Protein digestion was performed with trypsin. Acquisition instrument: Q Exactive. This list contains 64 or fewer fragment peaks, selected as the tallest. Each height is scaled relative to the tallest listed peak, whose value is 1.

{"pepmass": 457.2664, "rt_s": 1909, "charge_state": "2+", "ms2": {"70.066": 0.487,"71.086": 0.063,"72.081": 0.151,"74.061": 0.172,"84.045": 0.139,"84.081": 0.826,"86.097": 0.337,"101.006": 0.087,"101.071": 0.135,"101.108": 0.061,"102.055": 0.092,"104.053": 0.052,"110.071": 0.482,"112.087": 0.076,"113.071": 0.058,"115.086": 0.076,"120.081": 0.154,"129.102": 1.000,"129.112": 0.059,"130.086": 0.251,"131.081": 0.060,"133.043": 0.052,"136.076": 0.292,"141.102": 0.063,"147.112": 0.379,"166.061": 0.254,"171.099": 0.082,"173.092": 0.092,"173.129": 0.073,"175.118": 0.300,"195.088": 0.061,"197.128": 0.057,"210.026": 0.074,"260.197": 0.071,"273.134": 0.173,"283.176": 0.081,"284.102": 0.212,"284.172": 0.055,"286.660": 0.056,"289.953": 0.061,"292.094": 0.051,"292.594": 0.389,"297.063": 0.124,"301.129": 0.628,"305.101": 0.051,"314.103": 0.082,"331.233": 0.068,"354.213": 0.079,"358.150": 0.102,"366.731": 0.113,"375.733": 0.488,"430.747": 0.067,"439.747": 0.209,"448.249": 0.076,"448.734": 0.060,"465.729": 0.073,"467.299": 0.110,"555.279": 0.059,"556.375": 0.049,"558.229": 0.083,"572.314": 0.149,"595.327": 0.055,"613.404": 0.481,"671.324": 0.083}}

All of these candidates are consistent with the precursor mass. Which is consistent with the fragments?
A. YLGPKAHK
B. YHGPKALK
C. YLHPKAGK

Answer: B (YHGPKALK). b and y ions with a match: 3 for A, 8 for B and 2 for C.

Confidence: 0.99
Assigned peaks:
mz,ion
129.102,y1-H2O
84.081,imm. K-NH3
301.129,b2
375.733,y7²⁺
70.066,imm. P
110.071,imm. H
613.404,y6
147.112,y1
86.097,imm. L/I
136.076,imm. Y
130.086,y1-NH3
273.134,a2
358.150,b3
283.176,int. GPK
354.213,int. GPKA
260.197,y2
331.233,y3
101.108,imm. K
556.375,y5